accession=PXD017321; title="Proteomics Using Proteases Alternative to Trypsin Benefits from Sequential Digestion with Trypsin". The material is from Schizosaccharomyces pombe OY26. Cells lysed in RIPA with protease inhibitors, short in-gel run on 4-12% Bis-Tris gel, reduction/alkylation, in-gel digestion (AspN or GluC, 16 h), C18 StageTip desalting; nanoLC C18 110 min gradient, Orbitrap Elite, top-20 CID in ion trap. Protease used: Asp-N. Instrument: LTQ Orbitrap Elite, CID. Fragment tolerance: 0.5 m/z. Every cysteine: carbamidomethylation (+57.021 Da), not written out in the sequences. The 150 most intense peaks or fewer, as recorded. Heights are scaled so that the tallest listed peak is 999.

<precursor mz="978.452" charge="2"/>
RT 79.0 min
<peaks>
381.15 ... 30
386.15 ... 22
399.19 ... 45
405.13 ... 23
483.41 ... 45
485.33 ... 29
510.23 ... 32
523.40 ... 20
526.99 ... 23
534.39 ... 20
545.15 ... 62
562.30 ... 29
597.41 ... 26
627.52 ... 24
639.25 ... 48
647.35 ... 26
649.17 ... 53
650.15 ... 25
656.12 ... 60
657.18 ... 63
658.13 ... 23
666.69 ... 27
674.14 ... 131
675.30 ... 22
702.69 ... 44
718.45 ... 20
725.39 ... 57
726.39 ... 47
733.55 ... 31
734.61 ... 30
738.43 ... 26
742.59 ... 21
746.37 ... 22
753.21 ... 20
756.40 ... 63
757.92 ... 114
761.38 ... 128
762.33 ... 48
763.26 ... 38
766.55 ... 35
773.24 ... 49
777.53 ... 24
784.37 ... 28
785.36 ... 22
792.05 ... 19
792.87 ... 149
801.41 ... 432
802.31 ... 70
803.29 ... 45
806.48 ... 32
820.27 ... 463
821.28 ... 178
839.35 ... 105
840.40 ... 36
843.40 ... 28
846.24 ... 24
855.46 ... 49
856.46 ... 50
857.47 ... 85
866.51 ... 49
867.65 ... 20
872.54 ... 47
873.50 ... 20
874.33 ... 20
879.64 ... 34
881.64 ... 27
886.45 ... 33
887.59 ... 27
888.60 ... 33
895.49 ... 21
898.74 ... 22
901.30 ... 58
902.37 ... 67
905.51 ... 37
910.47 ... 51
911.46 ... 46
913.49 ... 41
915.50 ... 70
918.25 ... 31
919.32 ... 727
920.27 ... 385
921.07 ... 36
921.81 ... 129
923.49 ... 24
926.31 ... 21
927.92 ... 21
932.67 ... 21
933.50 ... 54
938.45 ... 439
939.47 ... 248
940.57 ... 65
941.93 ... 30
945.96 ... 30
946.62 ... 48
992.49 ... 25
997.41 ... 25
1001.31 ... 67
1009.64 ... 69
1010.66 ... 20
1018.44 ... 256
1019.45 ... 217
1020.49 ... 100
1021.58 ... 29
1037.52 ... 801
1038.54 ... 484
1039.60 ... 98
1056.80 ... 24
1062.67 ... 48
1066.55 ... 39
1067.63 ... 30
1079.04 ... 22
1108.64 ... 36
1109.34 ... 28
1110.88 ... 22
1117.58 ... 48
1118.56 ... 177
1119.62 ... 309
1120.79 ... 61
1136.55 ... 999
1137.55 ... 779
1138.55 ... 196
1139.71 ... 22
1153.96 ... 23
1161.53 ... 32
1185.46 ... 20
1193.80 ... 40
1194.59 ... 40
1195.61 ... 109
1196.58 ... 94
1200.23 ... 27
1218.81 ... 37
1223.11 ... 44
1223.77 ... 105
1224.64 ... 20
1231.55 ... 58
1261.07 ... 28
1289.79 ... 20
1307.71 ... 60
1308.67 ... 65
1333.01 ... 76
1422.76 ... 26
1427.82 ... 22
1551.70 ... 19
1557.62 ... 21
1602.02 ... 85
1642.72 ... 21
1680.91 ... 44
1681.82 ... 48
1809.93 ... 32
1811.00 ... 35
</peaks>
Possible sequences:
1) ELRYYNVVVGNDEEEQ (prob. 99%)
Modified residues: none; Cleavages seen: 13 of 15; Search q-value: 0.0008; Protein's organism: Schizosaccharomyces pombe; Precursor neutral mass: 1954.889 Da; Peptide ends: one end was not made by the enzyme
Fragment annotation:
381.15,b3-H2O
399.19,b3
405.13,y3
545.15,b4-NH3
562.30,b4
649.17,y5
650.15,y5+i
725.39,b5
763.26,y6
820.27,y7
839.35,b6
840.40,b6+i
857.47,y14²⁺
901.30,y8-H2O
910.47,a7
919.32,y8
920.27,y8+i
938.45,b7
939.47,b7+i
1018.44,y9
1037.52,b8
1038.54,b8+i
1108.64,a9
1118.56,b9-H2O
1119.62,b9-NH3
1120.79,b9-NH3+i
1136.55,b9
1137.55,b9+i
1231.55,y11
1307.71,b11
1422.76,b12
1551.70,b13
1557.62,y13
1680.91,b14
1681.82,b14+i